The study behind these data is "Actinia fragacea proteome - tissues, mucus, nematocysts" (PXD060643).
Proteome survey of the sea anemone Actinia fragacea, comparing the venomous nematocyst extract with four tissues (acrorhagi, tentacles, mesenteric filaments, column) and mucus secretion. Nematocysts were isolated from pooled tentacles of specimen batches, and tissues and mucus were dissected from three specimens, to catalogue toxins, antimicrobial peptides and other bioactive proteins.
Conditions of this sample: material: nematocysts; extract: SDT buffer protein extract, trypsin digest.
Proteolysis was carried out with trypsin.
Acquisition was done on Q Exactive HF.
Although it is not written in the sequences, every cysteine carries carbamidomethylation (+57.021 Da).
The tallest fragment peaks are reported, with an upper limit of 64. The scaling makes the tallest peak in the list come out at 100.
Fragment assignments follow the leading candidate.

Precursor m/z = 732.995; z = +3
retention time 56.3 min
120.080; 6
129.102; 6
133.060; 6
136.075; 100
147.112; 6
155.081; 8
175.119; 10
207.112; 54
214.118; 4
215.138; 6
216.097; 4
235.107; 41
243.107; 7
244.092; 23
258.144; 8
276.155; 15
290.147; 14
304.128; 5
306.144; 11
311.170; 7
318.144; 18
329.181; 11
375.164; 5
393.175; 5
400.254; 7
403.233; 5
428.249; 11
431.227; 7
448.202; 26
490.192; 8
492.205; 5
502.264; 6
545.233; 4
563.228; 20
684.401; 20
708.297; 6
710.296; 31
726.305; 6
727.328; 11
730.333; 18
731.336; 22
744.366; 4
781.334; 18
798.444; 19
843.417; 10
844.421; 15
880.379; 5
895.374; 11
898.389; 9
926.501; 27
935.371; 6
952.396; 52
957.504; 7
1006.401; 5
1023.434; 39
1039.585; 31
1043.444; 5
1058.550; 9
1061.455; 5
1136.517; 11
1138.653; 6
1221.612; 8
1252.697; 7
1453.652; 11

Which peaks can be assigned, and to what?
147.112 y1 +K | 276.155 y2 +E | 448.202 y4 +GD | 563.228 y5 +D | 710.296 y6 +F | 781.334 y7 +A | 895.374 y8 +N | 952.396 y9 +G | 1023.434 y10 +A | 1136.517 y11 +L | 1453.652 y14 +PGY | 727.328 y14^2+ | 235.107 b2 +AY | 306.144 b3 +A | 393.175 b4 +S | 898.389 b9 | 1061.455 b10 +Y | 129.102 y1-H2O | 258.144 y2-H2O | 935.371 y9-NH3 | 1006.401 y10-NH3 | 375.164 b4-H2O | 726.305 b7-H2O | 880.379 b9-H2O | 1043.444 b10-H2O | 207.112 a2 | 155.081 int. PG | 243.107 int. AGN | 318.144 int. YPG | 431.227 int. PGYL | 502.264 int. PGYLA | 120.080 immonium F | 136.075 immonium Y

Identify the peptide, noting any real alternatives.
AYASTSYPGYLAGNAFDGDEK
Match probability: 0.99
Runners-up: none

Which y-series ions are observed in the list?
y1, y2, y4, y5, y6, y7, y8, y9, y10, y11 and y14.

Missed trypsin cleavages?
It has none.

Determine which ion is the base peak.
m/z 136.075 = immonium Y; the immonium ion of tyrosine.